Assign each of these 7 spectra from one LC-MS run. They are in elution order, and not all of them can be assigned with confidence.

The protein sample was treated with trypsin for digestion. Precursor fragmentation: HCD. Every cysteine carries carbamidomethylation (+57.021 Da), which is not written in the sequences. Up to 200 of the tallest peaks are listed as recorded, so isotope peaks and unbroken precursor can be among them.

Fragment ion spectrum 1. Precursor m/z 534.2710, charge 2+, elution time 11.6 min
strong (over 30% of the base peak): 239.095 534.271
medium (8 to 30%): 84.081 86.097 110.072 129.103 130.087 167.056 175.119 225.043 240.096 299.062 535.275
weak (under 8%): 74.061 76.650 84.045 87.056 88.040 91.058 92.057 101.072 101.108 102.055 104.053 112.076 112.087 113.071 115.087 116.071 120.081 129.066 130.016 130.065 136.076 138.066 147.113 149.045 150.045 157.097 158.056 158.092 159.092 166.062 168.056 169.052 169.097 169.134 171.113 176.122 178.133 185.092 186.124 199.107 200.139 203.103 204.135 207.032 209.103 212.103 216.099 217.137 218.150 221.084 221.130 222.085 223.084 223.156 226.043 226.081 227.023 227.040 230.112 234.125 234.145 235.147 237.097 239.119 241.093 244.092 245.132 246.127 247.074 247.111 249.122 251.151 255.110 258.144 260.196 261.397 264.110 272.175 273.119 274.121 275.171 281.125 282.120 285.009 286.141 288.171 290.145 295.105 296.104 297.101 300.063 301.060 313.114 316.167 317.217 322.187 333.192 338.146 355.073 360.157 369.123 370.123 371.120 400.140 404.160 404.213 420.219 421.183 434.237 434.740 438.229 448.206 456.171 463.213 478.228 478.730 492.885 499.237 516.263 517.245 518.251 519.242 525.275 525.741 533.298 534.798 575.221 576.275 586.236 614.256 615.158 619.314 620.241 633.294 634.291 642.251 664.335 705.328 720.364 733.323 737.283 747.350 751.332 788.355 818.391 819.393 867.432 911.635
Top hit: no reliable match

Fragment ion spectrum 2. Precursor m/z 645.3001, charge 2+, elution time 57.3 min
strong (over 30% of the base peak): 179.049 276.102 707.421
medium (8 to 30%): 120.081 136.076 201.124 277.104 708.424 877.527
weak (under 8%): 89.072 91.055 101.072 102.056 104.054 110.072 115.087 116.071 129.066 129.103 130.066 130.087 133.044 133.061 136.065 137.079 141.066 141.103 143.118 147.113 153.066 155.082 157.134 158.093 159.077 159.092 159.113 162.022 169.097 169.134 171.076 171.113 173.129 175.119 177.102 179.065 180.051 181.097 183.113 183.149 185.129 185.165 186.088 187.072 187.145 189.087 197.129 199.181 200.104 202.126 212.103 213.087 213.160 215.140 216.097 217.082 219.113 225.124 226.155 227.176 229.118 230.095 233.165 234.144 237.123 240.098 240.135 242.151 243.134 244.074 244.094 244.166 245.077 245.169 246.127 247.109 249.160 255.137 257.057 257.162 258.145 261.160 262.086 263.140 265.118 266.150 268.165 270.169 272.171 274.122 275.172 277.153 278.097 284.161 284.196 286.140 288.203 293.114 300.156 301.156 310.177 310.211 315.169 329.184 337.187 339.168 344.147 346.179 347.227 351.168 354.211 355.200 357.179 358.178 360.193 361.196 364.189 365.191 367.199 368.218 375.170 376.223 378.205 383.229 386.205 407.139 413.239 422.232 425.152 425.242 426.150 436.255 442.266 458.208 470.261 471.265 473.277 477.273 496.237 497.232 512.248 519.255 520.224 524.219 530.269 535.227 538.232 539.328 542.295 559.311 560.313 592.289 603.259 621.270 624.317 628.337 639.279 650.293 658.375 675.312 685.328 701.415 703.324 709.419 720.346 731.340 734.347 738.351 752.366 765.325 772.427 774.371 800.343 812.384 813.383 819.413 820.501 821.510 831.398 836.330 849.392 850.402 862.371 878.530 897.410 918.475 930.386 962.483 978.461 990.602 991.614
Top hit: no confident match

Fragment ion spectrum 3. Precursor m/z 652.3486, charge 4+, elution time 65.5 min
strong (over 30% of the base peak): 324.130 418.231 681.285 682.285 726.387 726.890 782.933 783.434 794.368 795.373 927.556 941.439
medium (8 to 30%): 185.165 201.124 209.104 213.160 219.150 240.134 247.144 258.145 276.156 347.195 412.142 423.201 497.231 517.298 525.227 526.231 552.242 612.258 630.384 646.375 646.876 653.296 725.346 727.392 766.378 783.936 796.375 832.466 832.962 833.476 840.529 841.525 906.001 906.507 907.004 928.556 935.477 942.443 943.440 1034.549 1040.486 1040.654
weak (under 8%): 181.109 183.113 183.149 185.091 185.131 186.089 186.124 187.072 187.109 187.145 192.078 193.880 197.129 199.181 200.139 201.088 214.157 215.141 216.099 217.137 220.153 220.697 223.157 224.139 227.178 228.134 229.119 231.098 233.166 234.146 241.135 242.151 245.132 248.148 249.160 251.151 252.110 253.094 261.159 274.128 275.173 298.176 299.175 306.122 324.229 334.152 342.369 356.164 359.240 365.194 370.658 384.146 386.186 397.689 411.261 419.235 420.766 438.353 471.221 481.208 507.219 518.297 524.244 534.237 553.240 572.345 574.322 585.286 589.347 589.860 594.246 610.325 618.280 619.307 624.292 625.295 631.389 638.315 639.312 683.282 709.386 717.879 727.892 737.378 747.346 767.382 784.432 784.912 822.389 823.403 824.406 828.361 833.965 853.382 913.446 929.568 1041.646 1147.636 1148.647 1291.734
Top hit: unknown

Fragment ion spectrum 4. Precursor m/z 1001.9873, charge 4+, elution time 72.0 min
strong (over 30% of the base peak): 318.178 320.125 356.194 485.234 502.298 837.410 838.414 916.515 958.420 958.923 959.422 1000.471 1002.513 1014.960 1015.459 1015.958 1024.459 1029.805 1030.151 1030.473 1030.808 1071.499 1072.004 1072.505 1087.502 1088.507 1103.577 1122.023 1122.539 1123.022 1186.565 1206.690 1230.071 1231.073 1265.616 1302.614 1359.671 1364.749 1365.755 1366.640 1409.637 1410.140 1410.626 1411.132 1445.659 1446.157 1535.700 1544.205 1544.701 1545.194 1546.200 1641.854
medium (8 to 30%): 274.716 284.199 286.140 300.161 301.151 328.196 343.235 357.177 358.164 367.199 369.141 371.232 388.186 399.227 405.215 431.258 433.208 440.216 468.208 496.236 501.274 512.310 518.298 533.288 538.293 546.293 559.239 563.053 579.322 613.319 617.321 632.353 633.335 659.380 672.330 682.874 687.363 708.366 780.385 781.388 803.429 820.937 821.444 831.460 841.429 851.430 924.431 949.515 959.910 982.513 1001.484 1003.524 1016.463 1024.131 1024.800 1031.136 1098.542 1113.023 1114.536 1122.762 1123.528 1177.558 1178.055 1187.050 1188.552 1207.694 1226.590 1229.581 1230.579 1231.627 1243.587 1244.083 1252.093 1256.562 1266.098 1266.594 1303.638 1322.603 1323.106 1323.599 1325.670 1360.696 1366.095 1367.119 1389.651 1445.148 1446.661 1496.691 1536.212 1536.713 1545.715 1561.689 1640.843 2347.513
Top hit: no confident match

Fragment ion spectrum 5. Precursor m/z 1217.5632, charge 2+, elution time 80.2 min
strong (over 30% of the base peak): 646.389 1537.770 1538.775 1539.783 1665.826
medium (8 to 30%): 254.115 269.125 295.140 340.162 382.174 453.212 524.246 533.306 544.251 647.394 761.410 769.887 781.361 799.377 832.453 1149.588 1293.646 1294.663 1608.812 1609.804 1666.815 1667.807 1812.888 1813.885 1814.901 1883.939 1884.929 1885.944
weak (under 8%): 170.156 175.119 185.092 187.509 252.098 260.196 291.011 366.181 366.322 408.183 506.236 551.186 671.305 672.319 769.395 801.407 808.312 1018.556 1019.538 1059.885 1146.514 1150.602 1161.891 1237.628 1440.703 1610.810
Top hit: no reliable match

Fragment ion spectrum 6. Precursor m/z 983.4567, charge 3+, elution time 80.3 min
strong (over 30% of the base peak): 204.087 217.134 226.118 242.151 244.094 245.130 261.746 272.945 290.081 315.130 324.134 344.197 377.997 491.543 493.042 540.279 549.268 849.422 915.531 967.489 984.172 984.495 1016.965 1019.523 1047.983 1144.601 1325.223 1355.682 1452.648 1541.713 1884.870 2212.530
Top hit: unidentified

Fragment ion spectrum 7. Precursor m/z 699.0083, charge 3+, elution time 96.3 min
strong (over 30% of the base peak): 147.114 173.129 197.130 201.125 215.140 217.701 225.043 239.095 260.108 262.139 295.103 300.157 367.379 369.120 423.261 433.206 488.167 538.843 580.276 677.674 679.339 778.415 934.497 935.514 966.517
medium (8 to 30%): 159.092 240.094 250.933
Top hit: unassigned